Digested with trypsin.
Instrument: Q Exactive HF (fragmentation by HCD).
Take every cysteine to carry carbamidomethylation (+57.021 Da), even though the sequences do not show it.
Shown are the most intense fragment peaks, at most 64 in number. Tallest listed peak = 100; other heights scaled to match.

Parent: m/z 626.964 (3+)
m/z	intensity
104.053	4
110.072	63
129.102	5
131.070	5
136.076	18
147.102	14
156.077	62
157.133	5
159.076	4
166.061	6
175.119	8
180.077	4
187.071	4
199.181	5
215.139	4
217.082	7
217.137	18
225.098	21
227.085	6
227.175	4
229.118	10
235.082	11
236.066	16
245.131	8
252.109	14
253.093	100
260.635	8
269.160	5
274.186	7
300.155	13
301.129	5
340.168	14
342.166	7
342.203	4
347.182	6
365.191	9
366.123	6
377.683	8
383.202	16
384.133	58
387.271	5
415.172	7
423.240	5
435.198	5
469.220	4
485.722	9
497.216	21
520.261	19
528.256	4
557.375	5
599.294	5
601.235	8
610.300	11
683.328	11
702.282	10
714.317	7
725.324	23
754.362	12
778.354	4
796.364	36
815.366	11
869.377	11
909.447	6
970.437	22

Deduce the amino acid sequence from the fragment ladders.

For precursor m/z 626.964 and charge 3+: neutral mass 1877.870 Da.

From a start of water plus a proton (19.018), the y ions read from the C-terminal end:
y1 156.077: +137.059 = H
y2 269.160: +113.083 = L/I
y3 383.202: +114.042 = N
y4 520.261: +137.059 = H
y5 683.328: +163.067 = Y
y6 754.362: +71.034 = A
y8 970.437: +216.075 = a gap that may be D + T, or E + S (this step gives no order)
How far from the last y ion to MH+? 908.44 = an unresolved gap

Reading from the N-terminal end, the b series starts at a proton (1.007):
b2 253.093: +252.086 = a gap that may be D + H (this step gives no order)
b3 384.133: +131.040 = M
b4 497.216: +113.083 = L/I
b5 610.300: +113.084 = L/I
b6 725.324: +115.024 = D
b7 796.364: +71.040 = A
b8 909.447: +113.083 = L/I

What the steps support is <gap 252.086>MLLDAL<gap 216.075>AYHNLH; they leave the rest open. Any L could be I.

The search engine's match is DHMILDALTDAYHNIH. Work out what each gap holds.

- DH: calculated 252.086, observed 252.086
- TD: calculated 216.075, observed 216.075
Calculated mass 1877.873 Da; observed 1877.870 Da.

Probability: 99%
Peaks accounted for:
156.077 y1
269.160 y2
383.202 y3
520.261 y4
260.635 y4^2
683.328 y5
342.166 y5^2
754.362 y6
377.683 y6^2
435.198 y7^2
970.437 y8
485.722 y8^2
253.093 b2
384.133 b3
497.216 b4
610.300 b5
725.324 b6
796.364 b7
909.447 b8
365.191 y3-H2O
235.082 b2-H2O
366.123 b3-H2O
778.354 b7-H2O
225.098 a2
469.220 a4
159.076 int(DA-CO)
187.071 int(DA)
199.181 int(IL-CO)
215.139 int(LT)
217.082 int(TD)
217.137 int(MI-CO)
227.175 int(IL)
229.118 int(LD)
245.131 int(MI)
252.109 int(HN)
300.155 int(LDA)
301.129 int(YH)
342.203 int(ILD)
415.172 int(YHN)
528.256 int(YHNI)
104.053 imm(M)
110.072 imm(H)
136.076 imm(Y)